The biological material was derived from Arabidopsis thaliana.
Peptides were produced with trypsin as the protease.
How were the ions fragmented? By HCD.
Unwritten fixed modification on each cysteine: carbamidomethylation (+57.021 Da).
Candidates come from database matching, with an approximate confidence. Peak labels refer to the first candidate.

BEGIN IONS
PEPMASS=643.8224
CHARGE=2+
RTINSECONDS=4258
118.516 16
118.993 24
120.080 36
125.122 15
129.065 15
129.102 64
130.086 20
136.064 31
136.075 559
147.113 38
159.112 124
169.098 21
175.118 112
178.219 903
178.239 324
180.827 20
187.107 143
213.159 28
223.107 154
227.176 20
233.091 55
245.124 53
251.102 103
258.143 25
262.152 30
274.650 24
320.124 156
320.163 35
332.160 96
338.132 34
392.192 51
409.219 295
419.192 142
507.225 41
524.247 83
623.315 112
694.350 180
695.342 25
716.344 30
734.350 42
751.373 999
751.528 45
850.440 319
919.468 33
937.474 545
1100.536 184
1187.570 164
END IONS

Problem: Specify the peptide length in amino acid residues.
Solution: Residue count: 12.

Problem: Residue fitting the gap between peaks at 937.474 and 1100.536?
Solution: Spacing 163.062 -> tyrosine (Y), residue mass 163.063.

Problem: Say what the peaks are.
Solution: {"175.118": "y1 +R", "262.152": "y2 +S", "409.219": "y3 +F", "524.247": "y4 +D", "623.315": "y5 +V", "694.350": "y6 +A", "751.373": "y7 +G", "850.440": "y8 +V", "937.474": "y9 +S", "1100.536": "y10 +Y", "1187.570": "y11 +S", "187.107": "b2 +VS", "245.124": "y2-17", "392.192": "y3-17", "734.350": "y7-17", "919.468": "y9-18", "169.098": "b2-18", "332.160": "b3-18", "419.192": "b4-18", "159.112": "a2", "129.065": "int GA", "223.107": "int SY-28", "233.091": "int SY-18", "251.102": "int SY", "320.124": "int SYS-18", "338.132": "int SYS", "120.080": "imm F", "136.075": "imm Y"}

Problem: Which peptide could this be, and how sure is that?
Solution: VSYSVGAVDFSR
How sure: 99%

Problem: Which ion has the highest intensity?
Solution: m/z 751.373 is y7: the last 7 residues (GAVDFSR), charge 1+.

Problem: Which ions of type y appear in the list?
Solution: y1, y2, y3, y4, y5, y6, y7, y8, y9, y10 and y11.

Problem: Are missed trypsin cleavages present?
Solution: None present.